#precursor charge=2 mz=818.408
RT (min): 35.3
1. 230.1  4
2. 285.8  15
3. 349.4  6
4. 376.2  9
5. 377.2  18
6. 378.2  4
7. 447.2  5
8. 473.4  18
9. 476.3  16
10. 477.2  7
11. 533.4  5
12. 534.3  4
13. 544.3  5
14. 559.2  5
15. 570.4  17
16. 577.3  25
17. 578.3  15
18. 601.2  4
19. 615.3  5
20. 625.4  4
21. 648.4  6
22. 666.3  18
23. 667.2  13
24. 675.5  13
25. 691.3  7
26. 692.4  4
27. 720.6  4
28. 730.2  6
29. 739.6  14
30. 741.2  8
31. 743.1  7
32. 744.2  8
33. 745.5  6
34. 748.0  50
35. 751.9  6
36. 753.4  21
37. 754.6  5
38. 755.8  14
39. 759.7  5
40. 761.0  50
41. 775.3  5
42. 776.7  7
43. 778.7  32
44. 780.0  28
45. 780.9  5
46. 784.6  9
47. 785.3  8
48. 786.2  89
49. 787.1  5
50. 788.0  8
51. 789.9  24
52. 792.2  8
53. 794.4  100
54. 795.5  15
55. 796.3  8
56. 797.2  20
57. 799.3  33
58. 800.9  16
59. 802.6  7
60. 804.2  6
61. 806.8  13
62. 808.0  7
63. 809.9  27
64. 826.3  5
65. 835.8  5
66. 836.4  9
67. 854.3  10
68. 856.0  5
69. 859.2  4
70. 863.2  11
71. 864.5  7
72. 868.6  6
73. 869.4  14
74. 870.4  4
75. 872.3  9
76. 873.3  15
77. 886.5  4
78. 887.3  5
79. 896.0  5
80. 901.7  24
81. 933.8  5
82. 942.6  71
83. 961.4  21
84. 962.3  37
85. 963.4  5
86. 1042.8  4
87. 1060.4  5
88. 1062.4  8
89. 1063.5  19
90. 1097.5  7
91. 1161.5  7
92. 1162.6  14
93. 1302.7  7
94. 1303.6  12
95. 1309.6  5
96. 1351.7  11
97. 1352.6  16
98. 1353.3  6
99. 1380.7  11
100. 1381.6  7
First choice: [TMT6plex]-FVTPS[Phospho]EPVAHSR - fairly high
Elemental formula: C67[13C]4H112N18[15N]O23P
Calculated mass: 1634.8021 Da
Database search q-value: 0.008
Protein match: Insulin receptor substrate 4 (IRS4, O14654)
Residues: 399-410
Observed mass: 1634.801 Da
Fragment matches:
mz,ion
377.2,b1
378.2,b1 isotope
476.3,b2
559.2,b3-H2O
577.3,b3
648.4,y6-H2O
666.3,y6
872.3,b6-H3PO4
961.4,y9-H3PO4
962.3,y8
963.4,y8 isotope
1062.4,y10-H3PO4
1161.5,y11-H3PO4

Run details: The biological material was derived from Homo sapiens. Experimental condition: strain: HEK293T; material: cells; extract: phosphopeptide enrichment (Fe-NTA); fraction: 5. The sample was digested using trypsin. Acquisition: CID on Orbitrap Fusion Lumos. MS2 resolution: low (0.5 m/z tolerance).